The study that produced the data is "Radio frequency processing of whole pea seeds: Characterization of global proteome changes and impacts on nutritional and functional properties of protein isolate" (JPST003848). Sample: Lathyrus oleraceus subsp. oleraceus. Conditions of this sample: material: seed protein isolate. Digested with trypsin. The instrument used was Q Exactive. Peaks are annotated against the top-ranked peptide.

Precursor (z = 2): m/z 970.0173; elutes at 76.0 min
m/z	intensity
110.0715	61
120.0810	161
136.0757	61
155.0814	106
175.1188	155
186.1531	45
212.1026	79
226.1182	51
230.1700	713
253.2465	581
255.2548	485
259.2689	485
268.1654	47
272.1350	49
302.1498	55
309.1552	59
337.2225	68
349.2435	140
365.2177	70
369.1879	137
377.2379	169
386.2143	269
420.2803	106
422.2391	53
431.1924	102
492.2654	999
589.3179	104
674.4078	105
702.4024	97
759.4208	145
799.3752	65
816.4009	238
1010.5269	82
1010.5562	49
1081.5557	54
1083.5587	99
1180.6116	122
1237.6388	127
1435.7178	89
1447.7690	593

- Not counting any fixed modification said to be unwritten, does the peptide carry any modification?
  Yes, list a TMT 6/10/11-plex tag on the N-terminus.

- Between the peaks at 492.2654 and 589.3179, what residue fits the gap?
  The gap is 97.0525, which matches proline (P), residue mass 97.0528.

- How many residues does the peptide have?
  The peptide is 16 residues long.

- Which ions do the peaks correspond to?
  120.08 (immonium F), 155.08 (internal GP), 175.12 (y1), 212.10 (internal PN), 230.17 (tag ion), 268.17 (internal PIG), 272.14 (y2-NH3), 302.15 (internal PGF), 309.16 (internal GPPG), 349.24 (a1), 365.22 (internal PIGP), 369.19 (y3-NH3), 377.24 (b1), 386.21 (y3), 422.24 (internal PGLPG), 431.19 (internal PGFE), 492.27 (b2), 589.32 (b3), 674.41 (a4), 702.40 (b4), 759.42 (b5), 799.38 (y7-NH3), 816.40 (y7), 1010.56 (b8), 1083.56 (y10), 1180.61 (y11), 1237.64 (y12), 1447.77 (y14)

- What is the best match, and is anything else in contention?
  {"(+229.16)-FDPIGPPGLPGFEPNR": "99%"}

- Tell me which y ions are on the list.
  y1, y3, y7, y10, y11, y12 and y14.

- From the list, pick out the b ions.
  b1, b2, b3, b4, b5 and b8.